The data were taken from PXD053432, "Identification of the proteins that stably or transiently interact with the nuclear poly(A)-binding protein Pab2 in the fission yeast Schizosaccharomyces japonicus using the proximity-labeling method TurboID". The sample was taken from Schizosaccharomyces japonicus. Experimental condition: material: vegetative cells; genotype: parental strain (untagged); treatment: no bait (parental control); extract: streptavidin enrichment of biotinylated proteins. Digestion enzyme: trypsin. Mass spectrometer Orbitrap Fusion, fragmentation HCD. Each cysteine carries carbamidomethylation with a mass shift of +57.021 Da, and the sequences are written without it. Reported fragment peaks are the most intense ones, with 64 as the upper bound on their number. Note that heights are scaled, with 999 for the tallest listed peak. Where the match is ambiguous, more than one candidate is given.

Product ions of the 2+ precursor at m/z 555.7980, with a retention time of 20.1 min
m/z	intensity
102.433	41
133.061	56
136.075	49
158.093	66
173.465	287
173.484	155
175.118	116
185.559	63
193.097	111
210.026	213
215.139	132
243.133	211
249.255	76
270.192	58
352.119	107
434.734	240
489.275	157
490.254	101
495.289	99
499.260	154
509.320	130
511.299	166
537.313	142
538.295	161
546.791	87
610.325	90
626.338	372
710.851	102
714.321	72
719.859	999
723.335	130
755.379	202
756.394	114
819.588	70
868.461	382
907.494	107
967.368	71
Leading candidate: LELEHSQVR (secure)
Monoisotopic mass: 1109.5829 Da; Precursor mass error: -1.3 ppm; Explained intensity: 38%; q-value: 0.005; Protein: Eukaryotic translation initiation factor 3 subunit E (int6, B6K2A8); Protein positions: 410-418; Measured neutral mass: 1109.581 Da
Ions assigned: 158.093 -> y1-NH3 | 175.118 -> y1 | 215.139 -> a2 | 243.133 -> b2 | 434.734 -> y7^2 | 489.275 -> y4 | 490.254 -> y8-H2O^2 | 499.260 -> y8^2 | 546.791 -> parent-H2O^2 | 626.338 -> y5 | 755.379 -> y6 | 868.461 -> y7